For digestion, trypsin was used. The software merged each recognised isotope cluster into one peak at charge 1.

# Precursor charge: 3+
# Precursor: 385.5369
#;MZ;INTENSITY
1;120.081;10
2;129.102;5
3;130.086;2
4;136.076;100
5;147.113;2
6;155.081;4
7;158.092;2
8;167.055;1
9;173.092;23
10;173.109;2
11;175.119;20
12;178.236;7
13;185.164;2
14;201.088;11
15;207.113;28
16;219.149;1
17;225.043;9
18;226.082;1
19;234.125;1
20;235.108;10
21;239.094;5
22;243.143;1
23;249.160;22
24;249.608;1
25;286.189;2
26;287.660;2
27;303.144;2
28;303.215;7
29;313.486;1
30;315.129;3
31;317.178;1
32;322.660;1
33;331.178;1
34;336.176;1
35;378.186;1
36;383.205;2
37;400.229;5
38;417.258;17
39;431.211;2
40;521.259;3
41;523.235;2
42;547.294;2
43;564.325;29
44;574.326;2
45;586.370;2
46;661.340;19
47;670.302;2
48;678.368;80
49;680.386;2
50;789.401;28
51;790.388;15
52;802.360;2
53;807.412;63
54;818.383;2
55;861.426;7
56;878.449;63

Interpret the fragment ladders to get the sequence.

The precursor at m/z 385.5369, charge 3+, has a neutral mass of 1153.589 Da.

y ladder from the C-terminus, baseline water + proton = 19.018:
y1 175.119: +156.101 = R
y2 303.215: +128.096 = K
y3 417.258: +114.043 = N
y4 564.325: +147.067 = F
y5 678.368: +114.043 = N
y6 807.412: +129.044 = E
y7 878.449: +71.037 = A
Last y ion to MH+: 276.15 = maybe L/I + Y; order not shown

Together the steps give <gap 276.15>AENFNKR, with each open stretch written as its mass.

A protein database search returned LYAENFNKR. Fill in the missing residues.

LY weighs 276.147, for the gap of 276.15.
Peptide mass: 1153.588 Da (calculated).

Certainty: 99%
Fragment assignments:
* 175.119 = y1
* 303.215 = y2
* 417.258 = y3
* 564.325 = y4
* 678.368 = y5
* 807.412 = y6
* 878.449 = y7
* 521.259 = y8^2
* 158.092 = y1-NH3
* 286.189 = y2-NH3
* 400.229 = y3-NH3
* 547.294 = y4-NH3
* 661.340 = y5-NH3
* 331.178 = y5-NH3^2
* 789.401 = y6-H2O
* 790.388 = y6-NH3
* 861.426 = y7-NH3
* 431.211 = y7-NH3^2
* 249.160 = a2
* 173.092 = int(AE-CO)
* 201.088 = int(AE)
* 207.113 = int(YA-CO)
* 235.108 = int(YA)
* 243.143 = int(NK)
* 315.129 = int(AEN)
* 120.081 = Imm-F
* 136.076 = Imm-Y